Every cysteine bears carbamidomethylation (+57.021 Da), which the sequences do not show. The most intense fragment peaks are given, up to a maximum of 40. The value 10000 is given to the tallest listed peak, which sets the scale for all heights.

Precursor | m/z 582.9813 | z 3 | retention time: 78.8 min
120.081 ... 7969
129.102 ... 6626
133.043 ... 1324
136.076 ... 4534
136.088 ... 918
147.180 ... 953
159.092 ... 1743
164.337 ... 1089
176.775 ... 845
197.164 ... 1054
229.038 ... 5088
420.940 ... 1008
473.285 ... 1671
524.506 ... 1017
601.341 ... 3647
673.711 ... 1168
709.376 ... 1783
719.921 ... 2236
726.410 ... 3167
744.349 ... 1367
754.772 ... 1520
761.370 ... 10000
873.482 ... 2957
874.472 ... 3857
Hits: {"KLLEAGNFICQALNR": 0.90}
Mods: only the fixed ones
Formula: C76H127N23O22S
Calculated mass: 1745.9247 Da
Intensity explained: 56%
Bonds covered: 5 of 14
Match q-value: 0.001
Measured neutral mass: 1745.922 Da
Fragment matches: 120.081 is immonium F, 133.043 is immonium C(cam), 473.285 is y4, 601.341 is y5, 709.376 is b7-NH3, 726.410 is b7, 744.349 is y6-NH3, 761.370 is y6, 873.482 is b8, 874.472 is y7

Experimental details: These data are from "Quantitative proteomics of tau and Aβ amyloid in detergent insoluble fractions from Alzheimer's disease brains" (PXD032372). The sample analysed here came from Homo sapiens. Conditions of this sample: material: frontal cortex; clinical group: Alzheimer's disease. The peptides come from proteins digested with Lys-N. Mass spectrometer Orbitrap Eclipse, fragmentation HCD.